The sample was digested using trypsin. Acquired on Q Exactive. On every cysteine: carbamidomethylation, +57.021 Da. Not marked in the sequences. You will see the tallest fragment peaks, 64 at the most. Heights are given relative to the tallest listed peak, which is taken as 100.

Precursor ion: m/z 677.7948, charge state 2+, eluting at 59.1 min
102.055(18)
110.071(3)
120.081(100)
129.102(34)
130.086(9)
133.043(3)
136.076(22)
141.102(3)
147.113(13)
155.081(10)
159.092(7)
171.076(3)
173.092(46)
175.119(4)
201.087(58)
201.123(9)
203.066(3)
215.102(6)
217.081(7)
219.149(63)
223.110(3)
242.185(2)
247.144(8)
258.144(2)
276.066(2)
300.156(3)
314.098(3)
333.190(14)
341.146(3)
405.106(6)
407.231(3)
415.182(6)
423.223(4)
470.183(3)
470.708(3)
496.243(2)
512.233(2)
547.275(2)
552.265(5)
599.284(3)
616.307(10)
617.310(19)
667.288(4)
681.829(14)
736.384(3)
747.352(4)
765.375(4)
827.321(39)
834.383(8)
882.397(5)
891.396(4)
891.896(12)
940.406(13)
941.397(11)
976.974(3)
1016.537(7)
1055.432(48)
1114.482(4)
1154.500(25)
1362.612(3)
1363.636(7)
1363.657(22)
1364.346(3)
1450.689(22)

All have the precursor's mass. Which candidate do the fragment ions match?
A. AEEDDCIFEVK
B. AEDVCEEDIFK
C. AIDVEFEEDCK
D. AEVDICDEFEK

D, namely AEVDICDEFEK.

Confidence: secure
Interpreted peaks:
  147.113 y1
  423.223 y3
  552.265 y4
  667.288 y5
  827.321 y6
  940.406 y7
  470.708 y7 2+
  1055.432 y8
  1154.500 y9
  201.087 b2
  300.156 b3
  415.182 b4
  129.102 y1-H2O
  130.086 y1-NH3
  258.144 y2-H2O
  173.092 a2
  215.102 internal VD
  276.066 internal CD
  405.106 internal CDE
  102.055 E immonium
  120.081 F immonium
  133.043 C(cam) immonium